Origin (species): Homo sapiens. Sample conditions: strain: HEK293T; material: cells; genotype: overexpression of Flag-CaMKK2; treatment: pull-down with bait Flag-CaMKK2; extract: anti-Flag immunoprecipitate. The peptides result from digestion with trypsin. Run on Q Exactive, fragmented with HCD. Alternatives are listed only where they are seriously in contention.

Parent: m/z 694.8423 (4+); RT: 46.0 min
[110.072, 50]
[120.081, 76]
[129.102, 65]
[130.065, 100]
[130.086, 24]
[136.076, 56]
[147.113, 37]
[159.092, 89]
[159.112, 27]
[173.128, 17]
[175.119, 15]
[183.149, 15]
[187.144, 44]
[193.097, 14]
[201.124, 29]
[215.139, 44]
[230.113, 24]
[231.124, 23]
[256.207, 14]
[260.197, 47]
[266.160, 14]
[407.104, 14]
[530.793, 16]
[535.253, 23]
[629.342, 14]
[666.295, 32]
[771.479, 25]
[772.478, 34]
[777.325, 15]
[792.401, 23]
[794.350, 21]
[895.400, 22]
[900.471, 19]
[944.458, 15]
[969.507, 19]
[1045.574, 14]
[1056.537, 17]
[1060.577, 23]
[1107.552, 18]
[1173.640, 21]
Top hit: KHYTVYPPPHQVFTWTQMC[Carbamidomethyl]DIK (0.90)
Mods: carbamidomethylation on C19 | Chemical formula: C129H186N32O33S2 | Backbone bonds with an ion: 10 of 21 | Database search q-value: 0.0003 | Protein: Uracil-DNA glycosylase (UNG, P13051) | Taxon: Homo sapiens | Precursor neutral mass: 2775.340 Da | Stretches of unproven order: K1-H2, Y3-V5, P8-W15, C19-D20
Peaks accounted for: y1 147.113, y2 260.197, y4 535.253, y5 666.295, y6 794.350, y7 895.400, y15^2+ 944.458, b2 266.160, b5 629.342, b6 792.401, y1-H2O 129.102, y1-NH3 130.086, y6-NH3 777.325, TV-CO internal 173.128, TV internal 201.124, TQ internal 230.113, MC[Carbamidomethyl]D internal 407.104, imm(H) 110.072, imm(F) 120.081, imm(Y) 136.076, imm(W) 159.092